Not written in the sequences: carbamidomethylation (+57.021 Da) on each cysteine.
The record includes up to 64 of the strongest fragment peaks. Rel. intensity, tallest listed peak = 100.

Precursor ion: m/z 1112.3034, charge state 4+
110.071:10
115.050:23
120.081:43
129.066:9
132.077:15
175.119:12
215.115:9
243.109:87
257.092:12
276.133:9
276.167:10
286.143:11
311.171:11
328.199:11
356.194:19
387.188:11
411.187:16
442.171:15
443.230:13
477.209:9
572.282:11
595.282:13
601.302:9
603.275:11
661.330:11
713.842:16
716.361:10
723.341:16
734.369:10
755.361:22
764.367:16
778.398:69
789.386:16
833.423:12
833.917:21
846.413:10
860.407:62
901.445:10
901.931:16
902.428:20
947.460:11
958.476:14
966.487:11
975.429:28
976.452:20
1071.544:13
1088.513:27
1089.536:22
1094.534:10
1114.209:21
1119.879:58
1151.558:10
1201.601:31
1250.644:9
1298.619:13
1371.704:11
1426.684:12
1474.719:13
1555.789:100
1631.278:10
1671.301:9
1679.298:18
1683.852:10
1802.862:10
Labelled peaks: 175.119 [y1 +R] | 276.167 [y2 +T] | 595.282 [y4 +TW[+31.9898]] | 723.341 [y5 +Q] | 860.407 [y6 +H] | 975.429 [y7 +D] | 1088.513 [y8 +L] | 1201.601 [y9 +L] | 601.302 [y9^2+] | 1371.704 [y11 +GI] | 1555.789 [y13 +PS] | 778.398 [y13^2+] | 1683.852 [y14 +Q] | 966.487 [y16^2+ +TF] | 1119.879 [y29^3+] | 115.050 [b2 +GG] | 243.109 [b3 +Q] | 356.194 [b4 +L] | 443.230 [b5 +S] | 477.209 [y3-NH3] | 833.917 [y14-NH3^2+] | 572.282 [b6-H2O] | 901.445 [b9-H2O] | 902.428 [b9-NH3] | 1071.544 [b11-H2O] | 215.115 [a3] | 328.199 [a4] | 276.133 [FQ internal] | 387.188 [TDLG internal] | 411.187 [PPTD internal] | 661.330 [PPTDHL internal] | 110.071 [H immonium] | 120.081 [F immonium]
Proposed sequence: GGQLSFTDLGLPPTDHLQASFGFQTFQPSGILLDHQTW[+31.9898]TR
Estimated probability: 40%
Other candidates: something else - 60%

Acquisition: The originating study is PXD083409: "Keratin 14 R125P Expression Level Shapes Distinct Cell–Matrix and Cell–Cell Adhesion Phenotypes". The sample derives from Homo sapiens. Recorded for this sample: material: integrin adhesion complexes from keratinocytes; time: 72 h culture; extract: DTBP-crosslinked integrin adhesion complex isolation, in-gel trypsin digestion. The peptides come from proteins digested with trypsin. Source instrument: Q Exactive HF.